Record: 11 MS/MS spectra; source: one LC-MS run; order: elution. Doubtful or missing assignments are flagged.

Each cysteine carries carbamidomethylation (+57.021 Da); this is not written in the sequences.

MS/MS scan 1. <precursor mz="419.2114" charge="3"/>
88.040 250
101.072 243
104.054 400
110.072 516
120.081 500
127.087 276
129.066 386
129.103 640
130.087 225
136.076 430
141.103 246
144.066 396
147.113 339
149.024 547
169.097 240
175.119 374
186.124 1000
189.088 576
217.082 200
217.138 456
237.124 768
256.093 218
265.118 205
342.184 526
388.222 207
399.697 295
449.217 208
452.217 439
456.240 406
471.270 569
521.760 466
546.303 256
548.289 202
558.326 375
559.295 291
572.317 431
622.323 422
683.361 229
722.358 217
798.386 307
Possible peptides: not identified

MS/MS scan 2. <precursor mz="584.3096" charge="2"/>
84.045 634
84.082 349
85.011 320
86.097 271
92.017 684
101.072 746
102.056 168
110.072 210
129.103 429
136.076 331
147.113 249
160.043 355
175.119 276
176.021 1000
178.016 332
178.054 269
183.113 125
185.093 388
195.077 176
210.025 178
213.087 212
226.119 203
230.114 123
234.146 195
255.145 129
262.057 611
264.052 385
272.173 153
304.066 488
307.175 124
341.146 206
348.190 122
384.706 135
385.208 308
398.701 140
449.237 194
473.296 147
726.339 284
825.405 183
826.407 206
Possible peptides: unidentified

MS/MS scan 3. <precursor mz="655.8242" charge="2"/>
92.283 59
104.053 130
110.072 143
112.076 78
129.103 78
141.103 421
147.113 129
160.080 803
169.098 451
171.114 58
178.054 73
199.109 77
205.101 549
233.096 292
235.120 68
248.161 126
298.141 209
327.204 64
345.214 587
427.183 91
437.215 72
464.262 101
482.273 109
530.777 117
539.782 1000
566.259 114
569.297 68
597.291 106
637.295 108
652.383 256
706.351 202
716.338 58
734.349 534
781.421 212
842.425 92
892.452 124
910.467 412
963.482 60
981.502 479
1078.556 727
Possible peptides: unidentified

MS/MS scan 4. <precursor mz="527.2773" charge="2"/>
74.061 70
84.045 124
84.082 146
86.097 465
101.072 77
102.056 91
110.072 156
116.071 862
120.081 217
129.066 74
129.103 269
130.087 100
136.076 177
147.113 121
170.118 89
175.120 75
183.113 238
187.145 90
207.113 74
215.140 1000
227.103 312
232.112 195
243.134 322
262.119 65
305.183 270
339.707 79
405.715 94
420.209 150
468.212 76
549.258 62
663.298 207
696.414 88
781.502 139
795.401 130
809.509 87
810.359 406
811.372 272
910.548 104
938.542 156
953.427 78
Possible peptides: unknown

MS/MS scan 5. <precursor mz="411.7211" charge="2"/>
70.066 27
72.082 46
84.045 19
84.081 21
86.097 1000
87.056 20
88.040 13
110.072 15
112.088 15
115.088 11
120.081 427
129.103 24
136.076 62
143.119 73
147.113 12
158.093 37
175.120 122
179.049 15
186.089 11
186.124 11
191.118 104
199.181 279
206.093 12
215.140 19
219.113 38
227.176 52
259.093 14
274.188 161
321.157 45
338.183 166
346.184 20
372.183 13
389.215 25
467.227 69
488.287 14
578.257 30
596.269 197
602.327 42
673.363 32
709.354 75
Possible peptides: no peptide assigned

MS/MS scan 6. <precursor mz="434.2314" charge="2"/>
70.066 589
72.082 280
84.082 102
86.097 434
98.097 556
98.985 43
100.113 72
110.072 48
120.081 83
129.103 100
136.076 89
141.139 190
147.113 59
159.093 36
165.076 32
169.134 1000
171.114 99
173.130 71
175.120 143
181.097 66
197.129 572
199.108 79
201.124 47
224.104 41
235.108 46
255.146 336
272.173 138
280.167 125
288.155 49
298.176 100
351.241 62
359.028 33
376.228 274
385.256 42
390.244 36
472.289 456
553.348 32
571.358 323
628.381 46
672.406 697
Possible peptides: unidentified

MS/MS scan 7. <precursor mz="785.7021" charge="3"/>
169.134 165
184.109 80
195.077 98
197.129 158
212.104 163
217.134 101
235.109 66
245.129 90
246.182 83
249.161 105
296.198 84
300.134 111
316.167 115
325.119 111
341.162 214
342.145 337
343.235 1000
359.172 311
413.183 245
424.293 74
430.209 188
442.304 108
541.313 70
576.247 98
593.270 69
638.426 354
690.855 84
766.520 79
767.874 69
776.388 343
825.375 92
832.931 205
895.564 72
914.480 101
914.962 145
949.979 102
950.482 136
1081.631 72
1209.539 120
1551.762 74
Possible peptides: unassigned

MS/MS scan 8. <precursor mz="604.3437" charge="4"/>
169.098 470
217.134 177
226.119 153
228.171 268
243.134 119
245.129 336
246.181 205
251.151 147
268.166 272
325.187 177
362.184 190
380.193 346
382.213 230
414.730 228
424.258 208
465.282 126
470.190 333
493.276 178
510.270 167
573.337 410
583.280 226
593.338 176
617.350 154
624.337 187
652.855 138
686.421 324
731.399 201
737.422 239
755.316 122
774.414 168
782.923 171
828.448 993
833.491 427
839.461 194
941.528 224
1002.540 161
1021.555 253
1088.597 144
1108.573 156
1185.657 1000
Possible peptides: unknown

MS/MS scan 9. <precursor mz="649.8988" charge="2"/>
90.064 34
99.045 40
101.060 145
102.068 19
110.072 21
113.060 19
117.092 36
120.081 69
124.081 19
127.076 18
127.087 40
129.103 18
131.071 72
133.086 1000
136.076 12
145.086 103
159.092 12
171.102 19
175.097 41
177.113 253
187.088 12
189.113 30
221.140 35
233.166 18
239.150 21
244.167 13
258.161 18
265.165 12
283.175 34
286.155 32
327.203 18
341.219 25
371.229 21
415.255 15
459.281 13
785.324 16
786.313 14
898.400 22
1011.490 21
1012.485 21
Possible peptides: none found

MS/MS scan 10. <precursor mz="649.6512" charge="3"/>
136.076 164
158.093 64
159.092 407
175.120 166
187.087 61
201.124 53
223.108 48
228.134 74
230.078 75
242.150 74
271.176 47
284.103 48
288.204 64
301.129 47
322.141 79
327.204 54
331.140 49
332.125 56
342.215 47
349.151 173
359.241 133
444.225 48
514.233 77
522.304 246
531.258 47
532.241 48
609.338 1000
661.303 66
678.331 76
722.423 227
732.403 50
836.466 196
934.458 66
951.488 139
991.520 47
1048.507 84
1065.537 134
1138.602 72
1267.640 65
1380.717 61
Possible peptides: no peptide assigned

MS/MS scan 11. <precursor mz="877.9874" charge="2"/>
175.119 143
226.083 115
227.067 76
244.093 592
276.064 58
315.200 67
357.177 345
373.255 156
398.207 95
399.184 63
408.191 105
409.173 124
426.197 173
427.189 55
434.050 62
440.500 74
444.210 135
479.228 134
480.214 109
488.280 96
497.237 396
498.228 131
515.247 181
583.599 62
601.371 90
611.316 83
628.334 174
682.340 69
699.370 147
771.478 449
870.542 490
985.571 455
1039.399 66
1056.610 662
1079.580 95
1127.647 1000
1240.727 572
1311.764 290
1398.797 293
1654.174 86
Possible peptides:
1. EQEKLANLEKQVVAR (toss-up)
Peaks accounted for:
175.12  y1
1056.61  y9
1127.65  y10
1240.73  y11
515.25  b4
628.33  b5
699.37  b6
497.24  b4-H2O
498.23  b4-NH3
682.34  b6-NH3
398.21  b7-H2O 2+
357.18  internal-NLE

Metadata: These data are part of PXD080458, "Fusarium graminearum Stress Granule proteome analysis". Sampled organism(s): Fusarium graminearum. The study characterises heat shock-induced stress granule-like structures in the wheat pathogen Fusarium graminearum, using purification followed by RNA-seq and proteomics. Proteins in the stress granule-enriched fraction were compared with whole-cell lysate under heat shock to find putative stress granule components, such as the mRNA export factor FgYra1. The sample: extract: stress granule-enriched fraction. Cleaved with trypsin. Acquisition instrument: Q Exactive.